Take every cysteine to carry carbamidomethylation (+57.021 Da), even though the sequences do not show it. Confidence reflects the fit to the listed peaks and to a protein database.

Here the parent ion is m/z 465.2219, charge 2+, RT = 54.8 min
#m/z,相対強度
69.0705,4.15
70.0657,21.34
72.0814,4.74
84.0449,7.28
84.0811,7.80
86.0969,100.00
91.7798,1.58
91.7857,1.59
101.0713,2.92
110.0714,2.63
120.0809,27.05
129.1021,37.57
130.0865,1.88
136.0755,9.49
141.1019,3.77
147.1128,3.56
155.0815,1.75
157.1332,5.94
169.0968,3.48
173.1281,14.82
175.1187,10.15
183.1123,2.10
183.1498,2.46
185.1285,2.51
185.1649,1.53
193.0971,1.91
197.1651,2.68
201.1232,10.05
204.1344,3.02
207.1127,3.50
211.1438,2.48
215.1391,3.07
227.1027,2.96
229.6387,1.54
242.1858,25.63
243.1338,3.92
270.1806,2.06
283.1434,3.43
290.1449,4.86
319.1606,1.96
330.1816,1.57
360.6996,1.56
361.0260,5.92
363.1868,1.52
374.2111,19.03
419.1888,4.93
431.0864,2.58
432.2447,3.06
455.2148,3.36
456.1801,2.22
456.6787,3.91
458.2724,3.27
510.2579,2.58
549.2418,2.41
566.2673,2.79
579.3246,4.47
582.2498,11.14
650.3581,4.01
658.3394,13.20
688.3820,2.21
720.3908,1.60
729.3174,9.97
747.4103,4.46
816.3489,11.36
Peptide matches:
  ISFYEDR (confidence 99%)
PTMs: none
Molecular formula: C42H60N10O14
Theoretical neutral mass: 928.4290 Da
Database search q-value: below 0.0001
Protein match: Gamma-crystallin S (Crygs, O35486)
Protein positions: 8-14
Taxon: Mus musculus
Observed mass: 928.429 Da
Residues whose order the peaks leave open: none
Fragment assignments: 86.10 L/I immonium, 120.08 F immonium, 173.13 a2, 816.35 y6, 582.25 y4, 175.12 y1, 201.12 b2, 729.32 y5, 136.08 Y immonium, 84.04 E-H2O immonium, 419.19 y3, 290.14 y2, 183.11 b2-H2O, 330.18 b3-H2O

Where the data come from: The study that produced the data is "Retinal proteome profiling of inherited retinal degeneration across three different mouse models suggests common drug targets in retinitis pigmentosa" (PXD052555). Species of origin: Mus musculus. Sample details: material: retina; genotype: wild type; health: healthy; time: postnatal day 38; setting: dark rearing to postnatal day 28, then cyclic light rearing for 9 days; sex: male. The digestion used trypsin. Setup: Q Exactive, HCD.